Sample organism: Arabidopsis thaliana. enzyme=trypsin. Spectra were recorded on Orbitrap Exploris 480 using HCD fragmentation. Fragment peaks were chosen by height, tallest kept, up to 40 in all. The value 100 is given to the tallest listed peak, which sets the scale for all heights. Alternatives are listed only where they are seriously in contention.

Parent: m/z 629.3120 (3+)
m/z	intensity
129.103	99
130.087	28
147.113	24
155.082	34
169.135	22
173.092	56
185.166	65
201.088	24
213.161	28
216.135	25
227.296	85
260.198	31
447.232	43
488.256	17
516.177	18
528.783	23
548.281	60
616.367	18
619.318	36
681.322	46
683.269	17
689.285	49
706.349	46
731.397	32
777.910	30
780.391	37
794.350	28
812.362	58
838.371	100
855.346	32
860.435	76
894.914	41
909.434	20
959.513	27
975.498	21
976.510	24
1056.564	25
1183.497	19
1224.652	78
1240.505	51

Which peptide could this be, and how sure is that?
EAMDSKPAPVEDNLELK - secure, 99%

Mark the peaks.
y(1)-H2O	129.103
y(1)-NH3	130.087
y(1)	147.113
a(2)	173.092
b(2)	201.088
y(2)	260.198
b(5)-H2O	516.177
y(9)^2	528.783
y(5)	616.367
y(6)	731.397
y(14)^2	777.910
b(8)-H2O	812.362
y(7)	860.435
y(8)	959.513
y(9)	1056.564
y(11)	1224.652

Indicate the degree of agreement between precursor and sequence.
The error is +0.1 ppm relative to the theoretical m/z of 629.3119.

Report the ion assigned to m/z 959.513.
Peak m/z 959.513 -> y(8): the last 8 residues (VEDNLELK), charge 1+.

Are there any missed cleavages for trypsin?
None were missed.

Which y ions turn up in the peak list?
y1, y2, y5, y6, y7, y8, y9, y11 and y14.